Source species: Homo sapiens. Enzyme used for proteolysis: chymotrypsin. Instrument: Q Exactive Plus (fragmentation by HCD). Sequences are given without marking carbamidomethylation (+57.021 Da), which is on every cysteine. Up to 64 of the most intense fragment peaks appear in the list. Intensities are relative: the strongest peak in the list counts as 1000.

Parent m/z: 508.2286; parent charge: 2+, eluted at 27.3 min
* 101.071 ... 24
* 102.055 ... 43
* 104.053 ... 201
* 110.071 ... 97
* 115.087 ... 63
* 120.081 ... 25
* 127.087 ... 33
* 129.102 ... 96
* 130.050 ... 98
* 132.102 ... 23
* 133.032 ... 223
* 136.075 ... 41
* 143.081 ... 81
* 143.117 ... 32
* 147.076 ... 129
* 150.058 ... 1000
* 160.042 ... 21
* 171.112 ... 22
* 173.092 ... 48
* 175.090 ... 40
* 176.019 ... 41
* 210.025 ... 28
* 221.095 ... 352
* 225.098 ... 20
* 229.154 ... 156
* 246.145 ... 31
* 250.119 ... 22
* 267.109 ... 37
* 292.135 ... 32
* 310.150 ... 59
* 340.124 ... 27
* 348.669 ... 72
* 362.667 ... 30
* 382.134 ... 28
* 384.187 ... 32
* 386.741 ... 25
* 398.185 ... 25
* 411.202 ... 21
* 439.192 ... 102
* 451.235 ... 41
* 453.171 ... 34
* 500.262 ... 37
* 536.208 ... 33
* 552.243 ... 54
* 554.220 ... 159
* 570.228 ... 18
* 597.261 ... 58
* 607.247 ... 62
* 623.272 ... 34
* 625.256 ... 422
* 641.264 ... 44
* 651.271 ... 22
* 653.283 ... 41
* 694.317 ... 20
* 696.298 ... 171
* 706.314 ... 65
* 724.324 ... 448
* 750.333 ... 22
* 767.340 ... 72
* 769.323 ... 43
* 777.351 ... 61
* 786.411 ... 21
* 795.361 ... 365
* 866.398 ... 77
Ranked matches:
#1 ATHEDAVAAM - 0.99
Modifications: none; Elemental formula: C41H66N12O16S; Theoretical neutral mass: 1014.4440 Da; Precursor error: -1.4 ppm; Share of listed intensity explained: 67%; Bond coverage: 8 of 9; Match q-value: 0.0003; Specificity: one end was not made by the enzyme; Residues whose order the peaks leave open: A1-T2
Peak identities: 102.055: immonium E, 104.053: immonium M, 110.071: immonium H, 115.087: int AA-CO, 143.081: int AA, 143.117: int AV-CO, 150.058: y1, 171.112: int AV, 173.092: b2, 221.095: y2, 267.109: int HE, 292.135: y3, 310.150: b3, 362.667: b7 2+, 382.134: int HED, 398.185: b8 2+, 439.192: b4, 453.171: int HEDA, 536.208: b5-H2O, 554.220: b5, 597.261: a6, 607.247: b6-H2O, 625.256: b6, 724.324: b7, 777.351: b8-H2O, 795.361: b8, 866.398: b9